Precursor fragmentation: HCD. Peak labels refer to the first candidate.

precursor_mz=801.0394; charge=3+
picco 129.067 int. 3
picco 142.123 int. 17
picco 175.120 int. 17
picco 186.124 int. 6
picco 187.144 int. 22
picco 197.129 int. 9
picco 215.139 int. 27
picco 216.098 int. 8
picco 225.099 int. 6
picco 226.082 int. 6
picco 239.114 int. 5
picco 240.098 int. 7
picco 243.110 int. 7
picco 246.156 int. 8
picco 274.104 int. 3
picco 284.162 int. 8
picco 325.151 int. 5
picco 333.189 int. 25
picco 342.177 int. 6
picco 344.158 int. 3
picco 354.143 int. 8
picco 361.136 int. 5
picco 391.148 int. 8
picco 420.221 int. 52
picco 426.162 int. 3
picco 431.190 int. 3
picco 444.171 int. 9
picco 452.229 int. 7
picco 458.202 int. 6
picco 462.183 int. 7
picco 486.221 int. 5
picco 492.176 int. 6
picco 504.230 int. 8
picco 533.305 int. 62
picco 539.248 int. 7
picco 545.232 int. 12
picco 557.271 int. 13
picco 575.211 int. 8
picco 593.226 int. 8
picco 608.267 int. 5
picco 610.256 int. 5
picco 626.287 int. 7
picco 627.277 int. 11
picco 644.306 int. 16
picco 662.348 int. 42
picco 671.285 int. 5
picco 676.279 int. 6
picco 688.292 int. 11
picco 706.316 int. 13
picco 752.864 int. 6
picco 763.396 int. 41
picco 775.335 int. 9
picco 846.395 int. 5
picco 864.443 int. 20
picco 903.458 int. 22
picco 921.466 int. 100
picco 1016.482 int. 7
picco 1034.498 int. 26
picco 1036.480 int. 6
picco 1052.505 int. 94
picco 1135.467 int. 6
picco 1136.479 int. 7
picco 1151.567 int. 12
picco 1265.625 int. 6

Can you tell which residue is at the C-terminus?
R, that is, arginine.

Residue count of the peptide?
23 amino acid residues.

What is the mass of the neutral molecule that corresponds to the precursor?
From (m/z − 1.00728) × 3 we get 2400.096 Da.

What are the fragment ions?
175.120 is y1+; 187.144 is a2+; 197.129 is b2-H2O+; 215.139 is b2+; 216.098 is int. SQ; 243.110 is int. QN; 246.156 is y2+; 274.104 is int. SDA; 284.162 is b3-H2O+; 333.189 is y3+; 342.177 is int. QNV; 344.158 is int. SQQ; 361.136 is int. SSDA; 391.148 is int. TSSD; 420.221 is y4+; 431.190 is int. SSQQ; 452.229 is y9-H2O++; 458.202 is int. SQQN; 486.221 is b5-H2O+; 504.230 is b5+; 533.305 is y5+; 662.348 is y6+; 688.292 is b7-H2O+; 706.316 is b7+; 752.864 is y14-NH3++; 763.396 is y7+; 775.335 is b8-H2O+; 864.443 is y8+; 903.458 is y9-H2O+; 921.466 is y9+; 1034.498 is y10-H2O+; 1052.505 is y10+; 1151.567 is y11+; 1265.625 is y12+

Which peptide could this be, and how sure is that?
{"ITSSDAMSSQQNVMGTTEISSAR": "99%"}

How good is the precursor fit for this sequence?
Using the theoretical m/z of 801.0372, one obtains an error of +2.8 ppm.

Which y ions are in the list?
y1, y2, y3, y4, y5, y6, y7, y8, y9, y10, y11 and y12.